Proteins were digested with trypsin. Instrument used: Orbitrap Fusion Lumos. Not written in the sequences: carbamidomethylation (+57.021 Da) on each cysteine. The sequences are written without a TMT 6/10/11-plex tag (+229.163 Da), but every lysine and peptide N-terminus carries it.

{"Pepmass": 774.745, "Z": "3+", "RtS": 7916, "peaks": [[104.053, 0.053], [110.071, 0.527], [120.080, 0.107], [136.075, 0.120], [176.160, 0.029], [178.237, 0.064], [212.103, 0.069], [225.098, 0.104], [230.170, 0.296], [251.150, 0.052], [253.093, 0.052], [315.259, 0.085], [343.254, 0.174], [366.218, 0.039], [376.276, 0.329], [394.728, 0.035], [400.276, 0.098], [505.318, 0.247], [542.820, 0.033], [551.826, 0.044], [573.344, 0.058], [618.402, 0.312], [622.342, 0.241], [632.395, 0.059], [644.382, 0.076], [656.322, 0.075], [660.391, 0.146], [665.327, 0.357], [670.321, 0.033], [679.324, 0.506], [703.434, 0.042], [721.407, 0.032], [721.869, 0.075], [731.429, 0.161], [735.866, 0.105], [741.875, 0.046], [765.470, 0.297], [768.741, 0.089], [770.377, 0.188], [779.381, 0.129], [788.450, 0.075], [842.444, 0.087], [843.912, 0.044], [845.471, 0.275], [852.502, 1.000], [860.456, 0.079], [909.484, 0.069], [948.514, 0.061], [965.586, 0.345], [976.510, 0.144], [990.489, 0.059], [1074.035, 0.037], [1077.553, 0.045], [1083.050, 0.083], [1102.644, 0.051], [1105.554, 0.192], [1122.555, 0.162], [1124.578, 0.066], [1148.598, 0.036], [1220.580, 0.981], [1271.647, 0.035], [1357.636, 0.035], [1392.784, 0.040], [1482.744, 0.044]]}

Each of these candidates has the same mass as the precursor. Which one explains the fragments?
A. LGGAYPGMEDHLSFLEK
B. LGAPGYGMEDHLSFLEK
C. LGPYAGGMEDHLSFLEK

C - LGPYAGGMEDHLSFLEK.

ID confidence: 99%
Identified fragments:
ion	m/z
M immonium	104.053
H immonium	110.071
F immonium	120.080
Y immonium	136.075
internal DH-CO	225.098
cleaved tag	230.170
internal HL	251.150
internal DH	253.093
a1	315.259
b1	343.254
y1	376.276
b2	400.276
y2	505.318
y7-H2O++	542.820
y7++	551.826
y3	618.402
a4	632.395
b4	660.391
b11-H2O++	670.321
b11++	679.324
a5	703.434
b5	731.429
b12++	735.866
y4	765.470
precursor-H2O+++	768.741
b13-H2O++	770.377
b13++	779.381
b6	788.450
b14-H2O++	843.912
b7	845.471
y5	852.502
a8	948.514
y6	965.586
b8	976.510
y16++	990.489
a9	1077.553
y7	1102.644
b9	1105.554
b10	1220.580
b11	1357.636